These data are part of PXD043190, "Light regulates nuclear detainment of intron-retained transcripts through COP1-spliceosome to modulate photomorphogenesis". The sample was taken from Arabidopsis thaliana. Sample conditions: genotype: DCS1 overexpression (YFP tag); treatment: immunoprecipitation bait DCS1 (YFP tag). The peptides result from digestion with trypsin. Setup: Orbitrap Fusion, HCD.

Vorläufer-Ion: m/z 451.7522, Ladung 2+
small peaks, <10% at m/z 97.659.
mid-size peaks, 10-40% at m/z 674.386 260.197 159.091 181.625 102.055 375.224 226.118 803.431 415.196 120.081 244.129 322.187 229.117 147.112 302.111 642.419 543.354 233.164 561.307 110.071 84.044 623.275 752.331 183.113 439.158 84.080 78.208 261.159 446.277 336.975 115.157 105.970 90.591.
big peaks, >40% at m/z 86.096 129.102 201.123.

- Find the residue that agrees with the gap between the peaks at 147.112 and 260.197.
  Peak-to-peak difference 113.085; matches leucine or isoleucine (L/I), residue mass 113.084.

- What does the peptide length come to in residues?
  A total of 7 residues.

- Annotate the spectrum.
  y1 +K at 147.112 | y2 +I at 260.197 | y3 +W at 446.277 | y4 +D at 561.307 | y5 +I at 674.386 | y6 +E at 803.431 | b2 +VE at 229.117 | y1-18 at 129.102 | a2 at 201.123 | internal-DW at 302.111 | internal-IDW at 415.196 | imm. E-18 at 84.044 | imm. K-17 at 84.080 | imm. L/I at 86.096 | imm. E at 102.055 | imm. W at 159.091

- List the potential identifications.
  VEIDWIK
ID confidence: very high

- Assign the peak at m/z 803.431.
  The peak at m/z 803.431 is y6: the last 6 residues (EIDWIK), charge 1+.

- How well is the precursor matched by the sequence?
  Compared with the calculated m/z (451.7527), the error amounts to -1.2 ppm.

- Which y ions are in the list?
  y1, y2, y3, y4, y5 and y6.